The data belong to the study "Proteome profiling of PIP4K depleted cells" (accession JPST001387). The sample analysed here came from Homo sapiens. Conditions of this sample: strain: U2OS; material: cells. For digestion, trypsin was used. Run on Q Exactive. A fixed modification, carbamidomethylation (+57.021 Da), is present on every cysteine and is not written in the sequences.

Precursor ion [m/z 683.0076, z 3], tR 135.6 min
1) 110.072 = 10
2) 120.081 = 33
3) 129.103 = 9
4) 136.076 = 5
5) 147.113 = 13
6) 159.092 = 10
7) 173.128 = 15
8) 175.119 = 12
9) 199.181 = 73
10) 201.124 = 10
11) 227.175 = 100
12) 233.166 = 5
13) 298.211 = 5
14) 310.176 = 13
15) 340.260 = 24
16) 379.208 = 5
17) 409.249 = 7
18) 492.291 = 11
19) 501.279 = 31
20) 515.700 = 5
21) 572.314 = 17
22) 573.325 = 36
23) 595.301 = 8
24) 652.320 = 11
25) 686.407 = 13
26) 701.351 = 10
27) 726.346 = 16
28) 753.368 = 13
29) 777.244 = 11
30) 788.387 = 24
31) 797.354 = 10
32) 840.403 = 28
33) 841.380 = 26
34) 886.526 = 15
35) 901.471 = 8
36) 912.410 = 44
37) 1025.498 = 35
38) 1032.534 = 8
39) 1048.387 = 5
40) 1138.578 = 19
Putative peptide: SGVDGPHFPLSLSTCLFGR
Conf.: 0.90
Molecular formula: C91H139N25O27S
Calculated mass: 2045.9993 Da
Error: +0.8 ppm
Share of listed intensity explained: 19%
Cleavages seen: 7 of 18
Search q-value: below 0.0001
Protein's organism: Homo sapiens
Measured neutral mass: 2046.001 Da
Order taken from the database: S1-F8, P9-L12, F17-G18
Identified fragments:
110.072 immonium H
120.081 immonium F
175.119 y1
379.208 y3
492.291 y4
595.301 b12-H2O 2+
652.320 y5
753.368 y6
797.354 b8
840.403 y7